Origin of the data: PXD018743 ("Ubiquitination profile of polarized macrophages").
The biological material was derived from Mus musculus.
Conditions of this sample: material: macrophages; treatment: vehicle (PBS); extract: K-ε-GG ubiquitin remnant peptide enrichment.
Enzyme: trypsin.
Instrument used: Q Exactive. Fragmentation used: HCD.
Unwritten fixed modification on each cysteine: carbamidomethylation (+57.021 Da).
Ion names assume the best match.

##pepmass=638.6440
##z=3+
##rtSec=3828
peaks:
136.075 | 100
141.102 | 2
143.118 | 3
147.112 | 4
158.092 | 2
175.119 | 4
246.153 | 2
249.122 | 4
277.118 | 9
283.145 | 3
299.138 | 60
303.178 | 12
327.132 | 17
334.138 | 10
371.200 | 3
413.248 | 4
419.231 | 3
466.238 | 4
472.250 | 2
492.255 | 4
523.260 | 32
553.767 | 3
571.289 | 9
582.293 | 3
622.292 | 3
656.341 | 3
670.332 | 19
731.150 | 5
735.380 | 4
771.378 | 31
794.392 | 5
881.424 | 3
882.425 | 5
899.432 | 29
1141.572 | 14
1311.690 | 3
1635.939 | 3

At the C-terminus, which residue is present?
Arginine, symbol R.

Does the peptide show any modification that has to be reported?
Yep: a diglycine remnant of ubiquitin on K7.

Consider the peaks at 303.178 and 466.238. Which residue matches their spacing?
The gap equals 163.060 and corresponds to tyrosine (Y), which has a residue mass of 163.063.

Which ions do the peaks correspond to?
175.119 [y1 +R], 246.153 [y2 +A], 303.178 [y3 +G], 466.238 [y4 +Y], 523.260 [y5 +G], 670.332 [y6 +F], 771.378 [y7 +T], 899.432 [y8 +Q], 1141.572 [y9 +K[GG]], 571.289 [y9(2+)], 1311.690 [y11 +GI], 656.341 [y11(2+)], 794.392 [y13(2+) +FE], 327.132 [b2 +YY], 158.092 [y1-17], 881.424 [y8-18], 882.425 [y8-17], 299.138 [a2], 249.122 [internal TF], 277.118 [internal FE], 334.138 [internal FEG], 371.200 [internal K[GG]Q], 413.248 [internal GIK[GG]], 472.250 [internal K[GG]QT], 136.075 [imm Y]

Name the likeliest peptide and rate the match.
1) YYFEGIK[GG]QTFGYGAR (confidence 0.99)

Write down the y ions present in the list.
y1, y2, y3, y4, y5, y6, y7, y8, y9, y11 and y13.

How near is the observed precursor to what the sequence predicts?
With a calculated m/z of 638.6442, the error comes to -0.3 ppm.